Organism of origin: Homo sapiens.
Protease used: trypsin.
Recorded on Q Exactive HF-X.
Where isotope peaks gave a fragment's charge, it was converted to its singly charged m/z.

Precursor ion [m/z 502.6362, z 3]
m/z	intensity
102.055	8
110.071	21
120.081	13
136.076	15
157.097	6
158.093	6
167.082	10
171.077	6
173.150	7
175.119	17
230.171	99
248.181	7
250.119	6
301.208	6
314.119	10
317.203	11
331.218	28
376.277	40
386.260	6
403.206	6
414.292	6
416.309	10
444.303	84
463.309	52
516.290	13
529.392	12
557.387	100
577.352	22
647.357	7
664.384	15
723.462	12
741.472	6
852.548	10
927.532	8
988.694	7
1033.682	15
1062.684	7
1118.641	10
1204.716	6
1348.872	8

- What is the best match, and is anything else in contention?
  [TMT6plex]-TLLPSTSNSK[TMT6plex]
Match probability: 99%

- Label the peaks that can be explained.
  intact tag (230.171), b1 (331.218), y1 (376.277), a2 (416.309), b2 (444.303), y2 (463.309), a3 (529.392), b3 (557.387), y3 (577.352), y4-NH3 (647.357), y4 (664.384), b5-H2O (723.462), b5 (741.472)